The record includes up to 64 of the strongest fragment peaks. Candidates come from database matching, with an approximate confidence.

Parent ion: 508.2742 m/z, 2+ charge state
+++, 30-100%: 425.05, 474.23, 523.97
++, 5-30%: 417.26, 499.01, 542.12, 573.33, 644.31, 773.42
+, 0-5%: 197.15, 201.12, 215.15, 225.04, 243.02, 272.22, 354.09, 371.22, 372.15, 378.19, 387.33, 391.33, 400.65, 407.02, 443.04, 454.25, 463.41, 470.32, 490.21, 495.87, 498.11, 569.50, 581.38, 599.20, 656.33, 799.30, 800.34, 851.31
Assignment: EIEAVGGNVK
Certainty: 99%
Modifications: none; Chemical formula: C43H74N12O16; Precursor error: -0.7 ppm; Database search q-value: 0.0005; Protein: Mitochondrial processing peptidase (Os01g0191500, A0A8J8Y727); Residues: 141-150; Organism: Oryza sativa; Observed mass: 1014.534 Da
Assigned peaks: y5 (474.23) | b4-H2O (425.05) | y6 (573.33) | y8 (773.42) | parent-H2O 2+ (499.01) | y7 (644.31) | b5 (542.12) | y4 (417.26) | b6-H2O (581.38) | b9-H2O (851.31) | a2 (215.15) | b2-H2O (225.04) | b3-H2O (354.09) | b2 (243.02) | b7 (656.33)

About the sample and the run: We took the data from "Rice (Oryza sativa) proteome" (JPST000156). The material is from Oryza sativa. Sample details: material: undifferentiated cultured cells; extract: tryptic digest; fraction: SCX fraction 1. Protease for the digest: trypsin. What were the spectra measured on? LTQ Orbitrap. The fragment scans are low resolution (about ±0.5 m/z).